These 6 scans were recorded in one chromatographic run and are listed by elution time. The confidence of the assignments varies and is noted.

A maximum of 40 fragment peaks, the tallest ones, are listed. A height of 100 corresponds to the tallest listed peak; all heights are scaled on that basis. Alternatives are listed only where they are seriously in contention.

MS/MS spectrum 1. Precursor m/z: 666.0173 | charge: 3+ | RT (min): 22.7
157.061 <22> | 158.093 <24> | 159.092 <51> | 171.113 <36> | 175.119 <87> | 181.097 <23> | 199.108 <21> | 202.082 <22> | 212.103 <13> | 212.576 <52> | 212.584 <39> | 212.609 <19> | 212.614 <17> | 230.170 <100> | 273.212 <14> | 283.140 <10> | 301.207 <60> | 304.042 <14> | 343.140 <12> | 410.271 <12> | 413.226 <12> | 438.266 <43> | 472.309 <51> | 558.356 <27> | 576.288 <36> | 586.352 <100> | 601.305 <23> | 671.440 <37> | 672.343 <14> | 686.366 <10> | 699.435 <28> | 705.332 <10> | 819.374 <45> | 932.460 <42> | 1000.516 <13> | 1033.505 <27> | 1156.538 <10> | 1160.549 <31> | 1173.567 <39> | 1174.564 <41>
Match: K(tmt)NNIHC(cam)NTIAPNAGSR
Assignment confidence: 50%
Not ruled out: (tmt)-KNNIHC(cam)NTIAPNAGSR (prob. 45%)
Protein's organism: Mus musculus
Annotated peaks under the best match: y1-NH3+ at 158.09, y1+ at 175.12, whole tag at 230.17, int(APN) at 283.14, b2+ at 472.31, a3+ at 558.36, b3+ at 586.35, y6+ at 601.31, a4+ at 671.44, y7+ at 672.34, b4+ at 699.44, y10+ at 1000.52, y11+ at 1160.55

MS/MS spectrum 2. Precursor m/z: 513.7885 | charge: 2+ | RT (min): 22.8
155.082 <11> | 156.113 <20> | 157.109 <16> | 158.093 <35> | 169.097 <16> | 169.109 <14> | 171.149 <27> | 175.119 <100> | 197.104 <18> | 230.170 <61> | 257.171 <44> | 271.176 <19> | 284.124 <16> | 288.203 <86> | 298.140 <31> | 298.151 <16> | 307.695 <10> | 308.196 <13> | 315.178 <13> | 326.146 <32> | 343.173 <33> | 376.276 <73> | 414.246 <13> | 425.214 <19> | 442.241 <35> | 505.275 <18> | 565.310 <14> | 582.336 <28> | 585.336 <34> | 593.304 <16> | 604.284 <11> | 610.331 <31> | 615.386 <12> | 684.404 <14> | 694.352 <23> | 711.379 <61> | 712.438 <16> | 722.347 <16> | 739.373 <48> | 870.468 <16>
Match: RGEVPAELR
Assignment confidence: 99%
Calculated monoisotopic mass: 1025.5618 Da
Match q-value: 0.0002
Protein's organism: Mus musculus
Annotated peaks: y1-H2O+ at 157.11, y1-NH3+ at 158.09, int(PA) at 169.10, y1+ at 175.12, b2-NH3+ at 197.10, y2-NH3+ at 271.18, y2+ at 288.20, int(PAE) at 298.14, a3+ at 315.18, b3-NH3+ at 326.15, b3+ at 343.17, a4+ at 414.25, b4-NH3+ at 425.21, b4+ at 442.24, parent-NH3++ at 505.28, a6+ at 582.34, y5+ at 585.34, b6-NH3+ at 593.30, b6+ at 610.33, y6+ at 684.40, a7+ at 711.38, b7-NH3+ at 722.35, b7+ at 739.37, y8+ at 870.47

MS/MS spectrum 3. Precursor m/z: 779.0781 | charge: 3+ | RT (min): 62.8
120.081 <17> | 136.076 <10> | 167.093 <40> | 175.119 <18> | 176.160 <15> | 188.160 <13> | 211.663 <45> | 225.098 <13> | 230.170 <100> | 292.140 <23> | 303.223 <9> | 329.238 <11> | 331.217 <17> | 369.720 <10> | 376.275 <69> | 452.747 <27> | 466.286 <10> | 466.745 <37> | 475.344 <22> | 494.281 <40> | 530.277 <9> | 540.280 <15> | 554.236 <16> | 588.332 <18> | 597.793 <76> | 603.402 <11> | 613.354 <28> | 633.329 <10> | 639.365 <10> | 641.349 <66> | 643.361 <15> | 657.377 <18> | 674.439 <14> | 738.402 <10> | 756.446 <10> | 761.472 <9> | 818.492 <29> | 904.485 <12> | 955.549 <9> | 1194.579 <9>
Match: (tmt)-TYFPH(cam)FDVSHGSAQVK(tmt)
Assignment confidence: 90%
Calculated monoisotopic mass: 2334.2163 Da
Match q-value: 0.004
Annotated peaks: F immonium at 120.08, Y immonium at 136.08, int(SH) at 225.10, whole tag at 230.17, int(PH(cam)) at 292.14, a1+ at 303.22, b1+ at 331.22, y1+ at 376.28, a2+ at 466.29, b5++ at 466.75, y2+ at 475.34, b2+ at 494.28, b6++ at 540.28, int(PH(cam)FD) at 554.24, b7++ at 597.79, y3+ at 603.40, a3+ at 613.35, b3+ at 641.35, y4+ at 674.44, b4+ at 738.40, y5+ at 761.47, y6+ at 818.49, y7+ at 955.55, b7+ at 1194.58

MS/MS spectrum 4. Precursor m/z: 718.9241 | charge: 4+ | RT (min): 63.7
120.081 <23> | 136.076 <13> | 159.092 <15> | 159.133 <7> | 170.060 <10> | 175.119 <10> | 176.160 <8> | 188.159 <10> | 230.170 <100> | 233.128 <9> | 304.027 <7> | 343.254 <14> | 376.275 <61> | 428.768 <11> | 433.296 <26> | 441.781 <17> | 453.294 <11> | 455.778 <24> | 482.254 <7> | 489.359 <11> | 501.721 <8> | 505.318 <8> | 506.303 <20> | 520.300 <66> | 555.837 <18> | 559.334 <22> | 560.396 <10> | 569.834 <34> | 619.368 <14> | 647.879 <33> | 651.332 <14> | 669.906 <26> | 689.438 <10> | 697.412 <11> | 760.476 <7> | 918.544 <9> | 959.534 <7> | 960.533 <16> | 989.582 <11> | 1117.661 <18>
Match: (tmt)-K(tmt)EGHEVVGVFTIPDK(tmt)DGK(tmt) selected as M+1
Assignment confidence: 99%
Calculated monoisotopic mass: 2870.6677 Da
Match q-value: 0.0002
Protein's organism: Mus musculus
Annotated peaks: F immonium at 120.08, whole tag at 230.17, y1+ at 376.28, y2+ at 433.30, y4++ at 453.29, b4++ at 455.78, b5++ at 520.30, y6++ at 559.33, b6++ at 569.83, b7++ at 619.37, b8++ at 647.88, b9++ at 697.41, y6+ at 1117.66

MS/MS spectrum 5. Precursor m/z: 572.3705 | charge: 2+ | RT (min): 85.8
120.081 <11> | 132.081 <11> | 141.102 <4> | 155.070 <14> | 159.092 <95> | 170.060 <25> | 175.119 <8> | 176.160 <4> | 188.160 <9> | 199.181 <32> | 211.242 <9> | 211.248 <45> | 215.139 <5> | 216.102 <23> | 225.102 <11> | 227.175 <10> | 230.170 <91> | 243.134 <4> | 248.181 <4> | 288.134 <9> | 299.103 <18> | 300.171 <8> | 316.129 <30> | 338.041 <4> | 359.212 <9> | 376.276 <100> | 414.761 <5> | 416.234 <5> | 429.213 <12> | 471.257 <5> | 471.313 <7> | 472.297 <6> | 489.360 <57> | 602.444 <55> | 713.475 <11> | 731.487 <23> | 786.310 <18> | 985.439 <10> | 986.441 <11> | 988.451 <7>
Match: IIWELIK(tmt)
Assignment confidence: 50%
Not ruled out: LIWEILK(tmt) (prob. 50%)
Annotated peaks under the best match: W immonium at 159.09, a2+ at 199.18, int(EL-CO) at 215.14, b2+ at 227.18, whole tag at 230.17, int(EL) at 243.13, int(WE-CO) at 288.13, int(IW) at 300.17, int(WE) at 316.13, y1+ at 376.28, int(IWE) at 429.21, y2+ at 489.36, y3+ at 602.44, y4-H2O+ at 713.48, y4+ at 731.49

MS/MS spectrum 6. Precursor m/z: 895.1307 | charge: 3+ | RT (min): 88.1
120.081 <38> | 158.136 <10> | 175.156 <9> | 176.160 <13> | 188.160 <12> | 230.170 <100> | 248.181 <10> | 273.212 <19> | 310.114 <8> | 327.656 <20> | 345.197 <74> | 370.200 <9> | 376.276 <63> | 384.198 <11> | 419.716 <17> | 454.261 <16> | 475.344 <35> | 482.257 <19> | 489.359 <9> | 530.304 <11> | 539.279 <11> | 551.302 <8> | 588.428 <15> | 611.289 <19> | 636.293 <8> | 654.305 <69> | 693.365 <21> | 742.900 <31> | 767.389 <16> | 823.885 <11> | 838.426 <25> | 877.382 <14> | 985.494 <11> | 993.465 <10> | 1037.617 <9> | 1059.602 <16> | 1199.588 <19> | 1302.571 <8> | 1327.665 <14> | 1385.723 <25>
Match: (tmt)-DHGDLAFVDVPNDSSFQIVK(tmt) + a sodium ion in place of a proton (+21.982 Da) (site open)
Assignment confidence: 90%
Protein's organism: Mus musculus
Annotated peaks: F immonium at 120.08, whole tag at 230.17, int(HGD) at 310.11, b4++ at 327.66, b1+ at 345.20, y1+ at 376.28, b5++ at 384.20, b6++ at 419.72, a2+ at 454.26, y2+ at 475.34, b2+ at 482.26, b3+ at 539.28, y3+ at 588.43, b4-H2O+ at 636.29, b4+ at 654.31, y10++ at 693.37, y11++ at 742.90, b5+ at 767.39, b13++ at 823.89, b6+ at 838.43, b7+ at 985.49, y7+ at 1037.62, b9+ at 1199.59, y10+ at 1385.72

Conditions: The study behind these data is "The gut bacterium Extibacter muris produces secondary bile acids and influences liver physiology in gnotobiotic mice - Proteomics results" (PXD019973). Sample species: Mus musculus. The sample: material: liver. Cleavage enzyme: trypsin. What were the spectra measured on? Q Exactive HF.